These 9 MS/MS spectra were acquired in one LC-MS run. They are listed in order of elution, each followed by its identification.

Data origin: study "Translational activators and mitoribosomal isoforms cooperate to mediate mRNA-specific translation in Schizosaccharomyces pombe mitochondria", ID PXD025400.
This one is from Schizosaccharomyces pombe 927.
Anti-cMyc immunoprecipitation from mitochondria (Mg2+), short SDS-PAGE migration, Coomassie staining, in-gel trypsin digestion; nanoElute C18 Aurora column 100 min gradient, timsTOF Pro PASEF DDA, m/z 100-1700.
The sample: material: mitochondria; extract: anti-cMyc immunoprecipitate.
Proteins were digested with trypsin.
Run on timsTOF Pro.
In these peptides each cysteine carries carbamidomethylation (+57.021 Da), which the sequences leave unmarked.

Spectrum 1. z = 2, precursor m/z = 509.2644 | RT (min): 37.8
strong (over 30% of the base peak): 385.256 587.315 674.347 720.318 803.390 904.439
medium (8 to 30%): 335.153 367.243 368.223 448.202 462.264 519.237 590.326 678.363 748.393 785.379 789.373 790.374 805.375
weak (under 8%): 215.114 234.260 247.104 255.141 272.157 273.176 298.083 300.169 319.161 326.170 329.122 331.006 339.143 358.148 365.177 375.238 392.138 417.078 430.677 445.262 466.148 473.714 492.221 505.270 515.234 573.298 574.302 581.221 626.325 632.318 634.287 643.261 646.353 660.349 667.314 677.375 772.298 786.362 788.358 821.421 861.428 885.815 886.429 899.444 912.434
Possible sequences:
1) ITESSDPIR [0.99]
PTMs: none; Chemical formula: C42H72N12O17; Species: Schizosaccharomyces pombe; Residues the ladder does not order: S5-D6, P7-R9
Explained peaks: b3-H2O 326.170, y3-H2O 367.243, y3 385.256, y5 587.315, y6 674.347, y7-H2O 785.379, y7-NH3 786.362, y7 803.390, y8-H2O 886.429, y8 904.439

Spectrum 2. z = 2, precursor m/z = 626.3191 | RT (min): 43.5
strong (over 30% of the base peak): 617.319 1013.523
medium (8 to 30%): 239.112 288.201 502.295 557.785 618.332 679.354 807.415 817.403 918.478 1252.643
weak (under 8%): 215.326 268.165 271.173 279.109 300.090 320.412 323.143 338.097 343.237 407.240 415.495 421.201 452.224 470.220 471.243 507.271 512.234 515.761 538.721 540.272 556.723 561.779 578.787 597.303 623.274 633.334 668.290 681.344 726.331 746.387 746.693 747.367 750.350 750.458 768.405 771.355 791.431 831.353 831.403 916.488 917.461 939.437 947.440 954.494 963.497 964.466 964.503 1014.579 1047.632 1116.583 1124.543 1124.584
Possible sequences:
1) HTPVAEDVDLR [0.99]
PTMs: none; Chemical formula: C53H86N16O19; Species: Schizosaccharomyces pombe; Residues the ladder does not order: A5-E6, V8-D9, L10-R11
Explained peaks: b2 239.112, PVA internal 268.165, y2-NH3 271.173, y2 288.201, y4 502.295, y9++ 507.271, PVAED internal 512.234, y10++ 557.785, y5 617.319, b7 750.350, y7 817.403, b8-H2O 831.403, y8 916.488, y9 1013.523

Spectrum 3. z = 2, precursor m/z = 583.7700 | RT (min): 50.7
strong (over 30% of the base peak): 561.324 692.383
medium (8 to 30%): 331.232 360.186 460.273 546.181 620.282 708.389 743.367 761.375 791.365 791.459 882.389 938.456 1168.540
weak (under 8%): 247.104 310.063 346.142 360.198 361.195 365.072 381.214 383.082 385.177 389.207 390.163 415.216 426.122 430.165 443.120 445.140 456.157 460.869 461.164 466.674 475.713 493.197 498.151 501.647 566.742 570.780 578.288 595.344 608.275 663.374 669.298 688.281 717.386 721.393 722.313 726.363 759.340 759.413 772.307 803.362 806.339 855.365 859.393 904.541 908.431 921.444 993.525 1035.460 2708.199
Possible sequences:
1) NNDDFTEIAK [0.99]
PTMs: none; Chemical formula: C49H75N13O20; Species: Schizosaccharomyces pombe; Residues the ladder does not order: I8-K10
Explained peaks: y3 331.232, y4 460.273, y5 561.324, y6 708.389, y8 938.456, y9-NH3 1035.460

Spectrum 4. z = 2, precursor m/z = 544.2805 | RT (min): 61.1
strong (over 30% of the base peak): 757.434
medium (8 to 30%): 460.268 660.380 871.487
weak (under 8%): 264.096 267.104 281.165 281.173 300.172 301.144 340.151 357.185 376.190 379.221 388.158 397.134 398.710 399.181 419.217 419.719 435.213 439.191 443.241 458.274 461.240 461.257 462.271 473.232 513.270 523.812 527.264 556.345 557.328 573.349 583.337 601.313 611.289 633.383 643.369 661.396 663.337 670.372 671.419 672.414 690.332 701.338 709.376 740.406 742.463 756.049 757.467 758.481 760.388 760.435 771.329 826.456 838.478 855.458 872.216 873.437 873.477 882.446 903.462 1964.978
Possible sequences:
1) DTNPSLWVR [0.99]
PTMs: none; Chemical formula: C48H74N14O15; Species: Schizosaccharomyces pombe; Residues the ladder does not order: D1-T2, W7-R9
Explained peaks: LW internal 300.172, y6++ 379.221, y3-NH3 443.241, y3 460.268, y4 573.349, y5 660.380, y6-NH3 740.406, y6 757.434, y7 871.487

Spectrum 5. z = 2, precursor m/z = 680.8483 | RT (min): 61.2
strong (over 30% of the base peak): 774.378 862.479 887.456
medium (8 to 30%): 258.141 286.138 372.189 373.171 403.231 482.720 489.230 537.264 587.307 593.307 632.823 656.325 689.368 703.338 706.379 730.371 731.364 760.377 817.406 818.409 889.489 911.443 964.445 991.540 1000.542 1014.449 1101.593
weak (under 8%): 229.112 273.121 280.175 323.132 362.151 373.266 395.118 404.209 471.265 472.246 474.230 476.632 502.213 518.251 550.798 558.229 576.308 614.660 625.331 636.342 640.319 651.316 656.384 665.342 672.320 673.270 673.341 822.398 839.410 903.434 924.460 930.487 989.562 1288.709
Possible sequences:
1) VCTLIANADIDR [0.99]
PTMs: only the fixed ones; Chemical formula: C56H97N17O20S; Species: Schizosaccharomyces pombe; Residues the ladder does not order: V1-C2, N7-A8, I10-R12
Explained peaks: y2-NH3 273.121, y3 403.231, b4 474.230, y4 518.251, y6 703.338, y7 774.378, y8 887.456, y9 1000.542, y10 1101.593

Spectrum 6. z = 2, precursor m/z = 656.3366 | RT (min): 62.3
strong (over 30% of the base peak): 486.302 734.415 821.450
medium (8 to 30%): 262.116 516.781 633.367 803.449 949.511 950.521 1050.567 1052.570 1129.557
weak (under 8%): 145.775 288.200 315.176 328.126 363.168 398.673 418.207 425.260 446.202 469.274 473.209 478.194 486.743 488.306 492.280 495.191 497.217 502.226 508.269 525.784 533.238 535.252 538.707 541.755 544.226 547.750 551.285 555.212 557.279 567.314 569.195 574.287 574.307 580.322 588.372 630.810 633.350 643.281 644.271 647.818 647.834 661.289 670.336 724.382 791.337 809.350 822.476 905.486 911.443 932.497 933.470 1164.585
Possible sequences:
1) FNTQSTFPTIR [0.99]
PTMs: none; Chemical formula: C59H90N16O18; Species: Schizosaccharomyces pombe; Residues the ladder does not order: P8-T9, I10-R11
Explained peaks: b2 262.116, y2 288.200, b3 363.168, y4-NH3 469.274, b4-H2O 473.209, y4 486.302, y9-H2O++ 516.781, y9++ 525.784, y10-NH3++ 574.287, y5 633.367, precursor-NH3++ 647.818, b6-H2O 661.289, y6 734.415, y7-H2O 803.449, b7-NH3 809.350, y7 821.450, y8-NH3 932.497, y8 949.511, y8 M+1 950.521, y9 1050.567, y10 1164.585

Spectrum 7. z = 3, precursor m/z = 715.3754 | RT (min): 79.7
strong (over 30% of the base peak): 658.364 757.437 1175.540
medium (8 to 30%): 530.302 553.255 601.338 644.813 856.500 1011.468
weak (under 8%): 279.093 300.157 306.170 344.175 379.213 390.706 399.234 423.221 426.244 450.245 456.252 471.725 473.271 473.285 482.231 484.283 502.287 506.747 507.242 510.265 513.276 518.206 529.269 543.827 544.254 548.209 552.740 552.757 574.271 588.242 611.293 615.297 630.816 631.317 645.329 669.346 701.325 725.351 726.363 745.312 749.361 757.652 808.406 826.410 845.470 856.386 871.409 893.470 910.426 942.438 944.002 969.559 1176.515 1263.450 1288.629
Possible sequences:
1) YPVIDHTYDAIVVGAGGAGLR [0.99]
PTMs: none; Chemical formula: C97H150N26O29; Species: Schizosaccharomyces pombe; Residues the ladder does not order: Y1-I4, D5-H6, Y8-D9, G17-R21
Explained peaks: DAI internal 300.157, y9++ 379.213, y4-NH3 399.234, y5-NH3 456.252, b4 473.271, y5 473.285, y6-NH3 513.276, y6 530.302, b9++ 552.757, y7 601.338, b11++ 644.813, y8 658.364, b6 725.351, y9 757.437, b7-H2O 808.406, b7 826.410, y10 856.500, b10 1175.540, b11 1288.629

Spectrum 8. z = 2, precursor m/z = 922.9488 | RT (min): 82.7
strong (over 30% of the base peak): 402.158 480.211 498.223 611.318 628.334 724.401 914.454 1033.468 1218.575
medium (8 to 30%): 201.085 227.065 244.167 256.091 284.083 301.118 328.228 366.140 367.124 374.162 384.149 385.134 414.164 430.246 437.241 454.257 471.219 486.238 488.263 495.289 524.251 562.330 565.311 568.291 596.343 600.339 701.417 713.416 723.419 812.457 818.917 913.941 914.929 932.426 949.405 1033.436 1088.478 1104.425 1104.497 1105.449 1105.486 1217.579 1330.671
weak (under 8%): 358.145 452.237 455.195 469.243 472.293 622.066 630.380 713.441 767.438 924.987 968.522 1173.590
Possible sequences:
1) QDGTLLLAEEETDWPK [0.99]
PTMs: none; Chemical formula: C81H125N19O30; Species: Schizosaccharomyces pombe; Residues the ladder does not order: Q1-G3, E9-D13, P15-K16
Explained peaks: b2-NH3 227.065, y2 244.167, b3-NH3 284.083, b3 301.118, b4-H2O 384.149, b4-NH3 385.134, b4 402.158, y3 430.246, b5-NH3 498.223, a6 600.339, b6-NH3 611.318, b6 628.334, b7-H2O 723.419, b7-NH3 724.401, b8 812.457, precursor-H2O++ 913.941, precursor-NH3++ 914.454, y8 1033.436, y9 1104.497, y10 1217.579, y11 1330.671

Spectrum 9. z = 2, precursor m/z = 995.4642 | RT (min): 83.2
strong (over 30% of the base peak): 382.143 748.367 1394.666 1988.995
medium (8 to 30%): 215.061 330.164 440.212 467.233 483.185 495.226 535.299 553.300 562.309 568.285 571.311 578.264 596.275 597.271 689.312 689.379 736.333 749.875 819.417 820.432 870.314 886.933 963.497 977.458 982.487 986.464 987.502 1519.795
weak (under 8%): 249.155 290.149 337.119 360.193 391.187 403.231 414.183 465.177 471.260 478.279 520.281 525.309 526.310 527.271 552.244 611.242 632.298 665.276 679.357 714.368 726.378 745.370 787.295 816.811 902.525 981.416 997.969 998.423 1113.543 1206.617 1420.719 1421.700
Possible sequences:
1) SMYITPWEYAADTSVQK [0.90]
PTMs: none; Chemical formula: C90H132N20O29S; Species: Schizosaccharomyces pombe; Residues the ladder does not order: S1-Y3, P6-E8, A10-D12, T13-K17
Explained peaks: b3 382.143, a4 467.233, b4 495.226, y5 562.309, b5-H2O 578.264, b5 596.275, y12-NH3++ 689.312, y13++ 748.367, y8 819.417, y9 982.487, precursor-H2O++ 986.464, y12 1394.666